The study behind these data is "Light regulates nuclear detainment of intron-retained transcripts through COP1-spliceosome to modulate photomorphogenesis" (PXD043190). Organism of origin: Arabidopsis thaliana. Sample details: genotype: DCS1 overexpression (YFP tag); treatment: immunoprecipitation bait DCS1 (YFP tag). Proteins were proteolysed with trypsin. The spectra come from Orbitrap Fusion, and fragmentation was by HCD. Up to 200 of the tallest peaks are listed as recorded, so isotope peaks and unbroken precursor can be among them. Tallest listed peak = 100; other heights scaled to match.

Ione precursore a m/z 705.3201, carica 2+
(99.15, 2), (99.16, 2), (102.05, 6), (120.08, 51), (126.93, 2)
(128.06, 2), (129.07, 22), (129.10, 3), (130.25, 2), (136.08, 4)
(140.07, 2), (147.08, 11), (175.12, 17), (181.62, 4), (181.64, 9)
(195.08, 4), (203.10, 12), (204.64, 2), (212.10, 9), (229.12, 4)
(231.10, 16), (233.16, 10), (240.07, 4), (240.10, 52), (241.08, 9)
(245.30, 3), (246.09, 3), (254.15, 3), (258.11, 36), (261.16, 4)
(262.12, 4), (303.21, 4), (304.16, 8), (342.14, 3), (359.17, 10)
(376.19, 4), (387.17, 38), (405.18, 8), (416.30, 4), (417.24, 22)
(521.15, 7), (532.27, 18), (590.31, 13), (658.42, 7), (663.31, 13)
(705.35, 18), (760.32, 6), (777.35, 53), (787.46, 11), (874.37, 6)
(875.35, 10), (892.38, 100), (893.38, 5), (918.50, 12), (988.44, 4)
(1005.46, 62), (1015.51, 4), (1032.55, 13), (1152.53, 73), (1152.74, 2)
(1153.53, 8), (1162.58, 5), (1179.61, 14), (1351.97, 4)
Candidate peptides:
- EQFLDNMDLER, very high
Precursor mass error: -2.6 ppm; Cleavages seen: 9 of 10; Source protein: Translation factor GUF1 homolog, chloroplastic (At5g08650, Q9FNM5); Taxon: Arabidopsis thaliana; Neutral mass: 1408.626 Da
Peak labels: 102.05 -> a1, 120.08 -> immonium F, 175.12 -> y1, 229.12 -> internal LD, 233.16 -> internal FL-CO, 240.10 -> b2-H2O, 241.08 -> b2-NH3, 246.09 -> internal NM, 258.11 -> b2, 261.16 -> internal FL, 304.16 -> y2, 376.19 -> internal FLD, 387.17 -> b3-H2O, 405.18 -> b3, 417.24 -> y3, 532.27 -> y4, 663.31 -> y5, 760.32 -> y6-NH3, 777.35 -> y6, 874.37 -> y7-H2O, 875.35 -> y7-NH3, 892.38 -> y7, 893.38 -> y7 13C, 988.44 -> y8-NH3, 1005.46 -> y8, 1152.53 -> y9, 1153.53 -> y9 13C